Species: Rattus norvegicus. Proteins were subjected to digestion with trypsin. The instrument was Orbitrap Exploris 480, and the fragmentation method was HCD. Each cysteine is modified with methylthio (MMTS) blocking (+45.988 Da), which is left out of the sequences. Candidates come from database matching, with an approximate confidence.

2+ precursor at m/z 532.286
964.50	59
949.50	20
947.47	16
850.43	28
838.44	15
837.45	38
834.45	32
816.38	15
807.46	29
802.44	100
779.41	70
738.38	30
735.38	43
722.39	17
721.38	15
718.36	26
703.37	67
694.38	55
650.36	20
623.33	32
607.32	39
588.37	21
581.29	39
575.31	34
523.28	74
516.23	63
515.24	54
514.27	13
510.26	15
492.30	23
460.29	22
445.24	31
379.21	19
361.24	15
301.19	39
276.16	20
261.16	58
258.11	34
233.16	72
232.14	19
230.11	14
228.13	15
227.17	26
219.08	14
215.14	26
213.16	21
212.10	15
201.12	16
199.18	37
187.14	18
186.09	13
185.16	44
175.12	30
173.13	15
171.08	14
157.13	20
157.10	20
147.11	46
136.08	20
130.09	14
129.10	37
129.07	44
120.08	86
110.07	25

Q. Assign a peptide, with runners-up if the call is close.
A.
* VGQGVCLTLK: 99%

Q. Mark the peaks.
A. 147.11 y1 +K; 361.24 y3 +TL; 623.33 y5 +CL; 722.39 y6 +V; 779.41 y7 +G; 964.50 y9 +GQ; 157.10 b2 +VG; 130.09 y1-NH3; 445.24 y8-H2O(2+); 947.47 y9-NH3; 129.10 a2; 523.28 precursor-H2O(2+)

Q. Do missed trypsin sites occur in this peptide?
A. None.

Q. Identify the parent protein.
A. Protein RRP5 homolog (Pdcd11, D3ZNI3), residues 973 to 982 (other genes whose proteins hold it: 1).

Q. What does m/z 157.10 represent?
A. You are looking at b2 at m/z 157.10, which corresponds to the first 2 residues (VG), charge 1+.

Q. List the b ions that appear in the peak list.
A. b2.